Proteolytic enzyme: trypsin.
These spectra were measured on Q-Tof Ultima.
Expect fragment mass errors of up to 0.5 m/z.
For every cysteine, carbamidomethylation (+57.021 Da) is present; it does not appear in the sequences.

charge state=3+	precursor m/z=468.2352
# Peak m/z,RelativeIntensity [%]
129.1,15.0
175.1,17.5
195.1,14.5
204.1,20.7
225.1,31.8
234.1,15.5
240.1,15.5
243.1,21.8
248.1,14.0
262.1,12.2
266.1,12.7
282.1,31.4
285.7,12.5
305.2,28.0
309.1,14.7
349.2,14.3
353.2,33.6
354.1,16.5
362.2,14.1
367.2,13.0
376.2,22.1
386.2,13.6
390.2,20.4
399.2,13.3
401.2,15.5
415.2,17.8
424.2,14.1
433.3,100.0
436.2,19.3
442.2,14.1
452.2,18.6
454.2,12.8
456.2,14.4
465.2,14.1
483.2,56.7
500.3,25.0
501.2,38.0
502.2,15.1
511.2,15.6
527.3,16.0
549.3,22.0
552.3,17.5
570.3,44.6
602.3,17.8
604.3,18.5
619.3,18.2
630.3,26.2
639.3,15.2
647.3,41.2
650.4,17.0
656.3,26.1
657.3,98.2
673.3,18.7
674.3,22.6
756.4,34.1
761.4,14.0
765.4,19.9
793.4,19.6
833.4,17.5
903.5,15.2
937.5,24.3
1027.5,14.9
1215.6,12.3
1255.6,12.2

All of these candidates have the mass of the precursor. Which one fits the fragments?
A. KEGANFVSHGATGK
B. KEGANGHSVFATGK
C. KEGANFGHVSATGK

Choice A, KEGANFVSHGATGK. How many b and y ions match? 17 for A, 12 for B and 14 for C.

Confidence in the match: secure, 99%
Fragment annotation:
y(2): 204.1
y(3): 305.2
y(4): 376.2
y(5): 433.3
y(6): 570.3
y(6)(2+): 285.7
y(7): 657.3
y(8): 756.4
y(9): 903.5
y(9)(2+): 452.2
b(4): 386.2
b(5): 500.3
b(6): 647.3
b(8): 833.4
b(10): 1027.5
b(11)(3+): 367.2
y(1)-18: 129.1
y(5)-18: 415.2
y(6)-18: 552.3
y(7)-18: 639.3
b(2)-18: 240.1
b(5)-17: 483.2
b(6)-17: 630.3
a(6): 619.3